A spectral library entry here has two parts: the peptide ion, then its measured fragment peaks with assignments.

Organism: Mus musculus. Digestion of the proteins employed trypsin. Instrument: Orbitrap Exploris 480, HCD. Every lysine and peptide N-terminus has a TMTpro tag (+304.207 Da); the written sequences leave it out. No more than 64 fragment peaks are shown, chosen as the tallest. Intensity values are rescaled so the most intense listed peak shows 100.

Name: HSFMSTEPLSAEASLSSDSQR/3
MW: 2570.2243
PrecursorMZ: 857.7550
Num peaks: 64
120.082 43 imm(F)
159.077 16 int. SA
175.120 46 y(1)
183.150 78 int. PL-CO
201.088 12 int. AE
211.145 38 int. PL
226.614 32
227.104 18 int. EP
230.172 15
256.153 17 b(2)-H2O^2+
265.158 24 b(2)^2+
280.168 36 int. PLS-H2O
288.121 13 int. SAE
298.178 30 int. PLS
305.216 19 tag ion
324.695 46
328.152 13 int. TEP
329.688 35 b(3)-H2O^2+
338.693 95 b(3)^2+
351.205 17
390.212 91 y(3)
404.214 62 b(4)^2+
414.281 16 a(1)
438.725 51 b(5)-H2O^2+
442.276 53 b(1)
447.730 21 b(5)^2+
480.244 48
489.249 33 b(6)-H2O^2+
498.258 22 b(6)^2+
505.240 15 y(4)
511.298 18 b(2)-H2O
529.309 57 b(2)
553.771 42 b(7)-H2O^2+
562.776 38 b(7)^2+
592.272 33 y(5)
611.303 35 b(8)^2+
648.383 18 a(3)
658.367 19 b(3)-H2O
676.378 70 b(3)
679.305 94 y(6)
702.858 14
779.425 18 a(4)
792.389 41 y(7)
807.420 73 b(4)
876.441 23 b(5)-H2O
879.422 92 y(8)
894.452 29 b(5)
950.460 100 y(9)
977.491 21 b(6)-H2O
995.502 16 b(6)
1061.492 13 y(10)-H2O
1079.502 68 y(10)
1096.547 14 a(7)
1106.535 27 b(7)-H2O
1124.544 93 b(7)
1150.541 64 y(11)
1219.562 13 y(12)-H2O
1220.564 14 y(12)-H2O isotope
1237.573 98 y(12)
1350.658 20 y(13)
1351.661 24 y(13) isotope
1430.705 17
1447.712 73 y(14)
1448.714 95 y(14) isotope
Chance of being right: 99%

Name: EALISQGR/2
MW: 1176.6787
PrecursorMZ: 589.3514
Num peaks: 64
120.082 3
136.076 3
157.109 2 y(1)-H2O
158.093 9 y(1)-NH3
172.109 4
175.120 24 y(1)
185.130 2
215.115 3 y(2)-NH3
216.099 4
226.609 28
226.617 3
230.172 3
232.142 5 y(2)
233.182 3
233.188 2
269.126 2
273.121 2 int. SQG
304.164 7
305.216 7 tag ion
325.163 2
326.148 4
343.175 2 y(3)-NH3
344.160 2
360.200 4 y(3)
376.254 4
388.291 3
406.265 3 a(1)
412.197 2
413.181 3
429.223 2 y(4)-H2O
430.207 5 y(4)-NH3
433.275 2
434.260 7 b(1)
447.233 7 y(4)
451.323 4
457.247 2
505.297 14 b(2)
539.315 3
543.291 2 y(5)-NH3
560.318 5 y(5)
569.332 2
572.332 2
618.383 25 b(3)
673.402 4 y(6)
731.467 13 b(4)
744.440 24 y(7)
818.499 3 b(5)
842.337 2
873.484 3
928.498 2
945.519 4
948.528 2
953.524 2
998.538 6
999.534 14
1003.538 3
1005.552 4
1015.559 37
1016.557 76
1017.556 100
1021.465 2
1022.572 26
1043.548 3
1044.551 6
Chance of being right: 99%

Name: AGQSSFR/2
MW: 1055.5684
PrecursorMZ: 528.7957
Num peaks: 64
120.082 31 imm(F)
158.093 20 y(1)-NH3
175.120 66 y(1)
190.099 7
207.114 5
226.611 63
230.172 9
233.182 4
249.100 4
262.129 4
305.163 12 y(2)-NH3
305.216 13 tag ion
322.190 7 y(2)
329.188 5
340.624 4
345.225 4
372.911 5
376.254 8 b(1)
388.291 6
450.889 7
451.324 12
477.303 4
496.255 4 y(4)
496.802 19
519.789 7 precursor-H2O^2+
561.336 14 b(3)
562.277 6
581.309 6
603.380 4
648.370 9 b(4)
681.337 7 y(6)
683.386 5
703.296 4
717.390 10 b(5)-H2O
735.400 7 b(5)
752.372 5
824.411 6
825.413 6
830.459 6
831.457 13
832.458 17
834.465 7
837.475 5
854.479 5
861.403 6
866.435 5
876.440 6
877.431 11
878.423 17
881.436 6
882.442 7
883.452 9
884.447 10
894.448 31
895.446 89
895.496 5
896.445 100
896.501 6
900.456 29
901.463 42
901.509 5
903.520 5
924.443 5
926.449 8
Chance of being right: 98%

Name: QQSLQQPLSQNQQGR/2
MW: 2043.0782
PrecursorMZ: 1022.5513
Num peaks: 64
158.093 9 y(1)-NH3
175.120 12 y(1)
226.608 48
226.616 29
230.172 12
232.142 10 y(2)
232.178 8
233.182 10
305.216 16 tag ion
362.238 9
392.249 10
405.282 12 a(1)
433.276 38 b(1)
488.260 7 y(4)
561.336 32 b(2)
585.276 7 y(5)-NH3
602.304 16 y(5)
630.401 5
648.368 30 b(3)
661.345 7
691.419 12
728.738 6
730.364 12 y(6)
733.458 10 a(4)
743.441 10 b(4)-H2O
761.453 22 b(4)
777.468 7
778.478 12
805.462 12
806.464 23
817.396 20 y(7)
861.518 7 a(5)
889.512 39 b(5)
906.539 7
1004.562 8
1005.544 15
1010.510 14 y(9)-NH3
1013.546 10 precursor-H2O^2+
1014.040 28 precursor-NH3^2+
1017.572 50 b(6)
1027.534 87 y(9)
1138.572 8 y(10)-NH3
1155.593 31 y(10)
1227.711 10 b(8)
1266.631 13 y(11)-NH3
1283.655 16 y(11)
1396.738 19 y(12)
1415.723 6
1483.772 27 y(13)
1594.812 15 y(14)-NH3
1611.831 18 y(14)
1739.896 7
1794.894 5
1811.917 7
1812.933 10
1864.950 11
1865.949 19
1871.961 12
1881.968 19
1882.964 69
1883.963 100
1888.982 40
1910.959 8
1913.968 6
Chance of being right: 99%

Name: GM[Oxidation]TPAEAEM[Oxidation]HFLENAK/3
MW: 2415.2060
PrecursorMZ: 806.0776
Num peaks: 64
120.082 27 imm(F)
175.120 31
193.110 11
201.088 15 int. AE
221.105 13
226.608 36
226.616 16
230.172 34
233.182 14
257.142 19 int. HF-CO
285.137 21 int. HF
298.142 21 int. PAE
305.216 32 tag ion
334.727 25
362.238 13 b(1)
369.180 11 int. PAEA
388.290 19
418.301 34
451.323 78 y(1)
454.233 15
466.281 18
509.276 15 b(2)
522.361 50 y(2)
531.387 41
542.309 73
546.325 33 b(3)-CH4SO
581.834 11 y(7)^2+
582.335 12 y(7)^2+ isotope
610.324 55 b(3)
618.326 13
632.322 15
636.405 67 y(3)
650.324 17
650.826 24
664.322 27
668.446 13
705.857 17
714.417 22 b(5)-CH4SO
723.859 13
724.362 26
738.358 19
747.439 15 y(4)-H2O
756.361 13
763.751 22
765.449 77 y(4)
765.932 20
778.416 17 b(5)
785.085 21
843.460 34 b(6)-CH4SO
872.464 21
878.534 100 y(5)
907.458 32 b(6)
914.497 17 b(7)-CH4SO
978.497 20 b(7)
1025.604 58 y(6)
1043.542 39 b(8)-CH4SO
1064.554 14
1066.562 12
1107.540 36 b(8)
1126.578 25
1162.663 13 y(7)
1163.665 14 y(7) isotope
1190.577 38 b(9)-CH4SO
1254.577 19 b(9)
Chance of being right: 90%

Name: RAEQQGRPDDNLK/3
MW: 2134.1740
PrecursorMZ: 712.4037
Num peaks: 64
175.120 14
226.611 72
226.617 6
230.172 10
232.179 6
305.216 8 tag ion
444.292 7
451.323 20 y(1)
461.320 6 b(1)
544.814 9
556.276 8
564.407 6 y(2)
566.326 11
593.398 5
622.865 6
623.863 9
661.398 6 b(3)
663.852 7
664.357 7
664.855 9
671.866 17 b(9)^2+
672.367 62
678.452 20 y(3)
693.888 7
696.334 9
699.066 13
701.394 6
707.063 37
707.398 63
721.369 8
721.870 15
729.382 15 b(10)^2+
729.881 53
730.382 56
778.890 6
786.904 7
793.479 7 y(4)
794.485 10
838.948 7
843.943 8
852.452 19
944.508 9
953.019 11
954.523 7
958.520 7
961.527 7
968.024 7
974.018 7
979.028 6
979.524 19
980.024 34
987.536 17
988.038 58
988.536 100 y(6)-NH3
991.042 91
1002.536 6
1003.035 9
1004.538 8
1005.559 7 y(6)
1006.558 7 y(6) isotope
1114.619 8
1441.723 6
1516.752 6
1798.904 7
Chance of being right: 99%